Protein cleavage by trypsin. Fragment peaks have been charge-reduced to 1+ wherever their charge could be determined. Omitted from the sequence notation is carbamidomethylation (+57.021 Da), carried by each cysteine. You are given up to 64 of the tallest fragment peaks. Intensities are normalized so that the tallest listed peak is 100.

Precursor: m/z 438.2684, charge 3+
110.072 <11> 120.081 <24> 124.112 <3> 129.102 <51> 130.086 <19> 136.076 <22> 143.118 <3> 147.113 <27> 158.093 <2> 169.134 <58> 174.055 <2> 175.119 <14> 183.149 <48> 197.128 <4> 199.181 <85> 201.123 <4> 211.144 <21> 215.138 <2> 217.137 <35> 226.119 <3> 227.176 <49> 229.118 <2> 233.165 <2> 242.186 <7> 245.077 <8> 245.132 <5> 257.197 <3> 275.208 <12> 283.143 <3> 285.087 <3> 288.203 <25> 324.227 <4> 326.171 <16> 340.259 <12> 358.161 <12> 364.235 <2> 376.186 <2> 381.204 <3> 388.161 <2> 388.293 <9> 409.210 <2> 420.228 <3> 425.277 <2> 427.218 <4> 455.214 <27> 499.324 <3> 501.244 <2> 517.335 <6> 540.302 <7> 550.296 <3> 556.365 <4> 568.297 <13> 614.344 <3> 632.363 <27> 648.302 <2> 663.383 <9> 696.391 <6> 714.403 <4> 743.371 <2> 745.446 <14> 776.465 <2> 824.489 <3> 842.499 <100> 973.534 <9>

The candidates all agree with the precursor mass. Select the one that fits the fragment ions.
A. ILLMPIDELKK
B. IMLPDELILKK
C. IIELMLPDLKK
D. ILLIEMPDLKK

A: ILLMPIDELKK.

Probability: 0.99
Annotation: 129.102 y1-H2O, 130.086 y1-NH3, 147.113 y1, 183.149 int PI-CO, 199.181 a2, 201.123 int ID-CO, 211.144 int PI, 217.137 int LM-CO, 227.176 b2, 229.118 int ID, 242.186 int LK, 245.077 int DE, 245.132 int LM, 257.197 y2-H2O, 275.208 y2, 326.171 int PID, 340.259 b3, 358.161 int IDE, 388.293 y3, 455.214 int PIDE, 499.324 y4-H2O, 517.335 y4, 568.297 int PIDEL, 632.363 y5, 696.391 int PIDELK, 745.446 y6, 824.489 y7-H2O, 842.499 y7, 973.534 y8